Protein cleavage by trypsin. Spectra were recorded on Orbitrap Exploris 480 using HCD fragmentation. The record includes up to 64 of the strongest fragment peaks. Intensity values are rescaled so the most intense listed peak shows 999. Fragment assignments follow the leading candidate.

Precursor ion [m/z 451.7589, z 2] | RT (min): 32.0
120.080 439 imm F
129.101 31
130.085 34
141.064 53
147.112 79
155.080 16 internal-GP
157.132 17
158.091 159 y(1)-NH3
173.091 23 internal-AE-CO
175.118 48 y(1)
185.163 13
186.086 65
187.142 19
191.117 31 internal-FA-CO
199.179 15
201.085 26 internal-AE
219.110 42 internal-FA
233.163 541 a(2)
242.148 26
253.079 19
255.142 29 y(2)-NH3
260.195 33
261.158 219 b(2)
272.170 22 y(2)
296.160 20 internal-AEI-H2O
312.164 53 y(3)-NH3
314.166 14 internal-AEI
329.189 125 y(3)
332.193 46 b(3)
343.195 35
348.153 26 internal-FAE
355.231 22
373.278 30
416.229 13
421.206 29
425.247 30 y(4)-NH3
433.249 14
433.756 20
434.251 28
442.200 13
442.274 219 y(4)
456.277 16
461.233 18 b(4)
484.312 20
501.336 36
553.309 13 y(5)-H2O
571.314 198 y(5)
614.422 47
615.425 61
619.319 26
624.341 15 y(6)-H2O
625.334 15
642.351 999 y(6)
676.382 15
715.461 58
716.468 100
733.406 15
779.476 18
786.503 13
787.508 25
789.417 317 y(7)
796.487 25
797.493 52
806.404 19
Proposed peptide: LFAEIGPR
Probability: 0.99
Next best: none in contention
PTMs: none; Monoisotopic mass: 901.5022 Da; Mass error: +1.2 ppm; Bond coverage: 7 of 7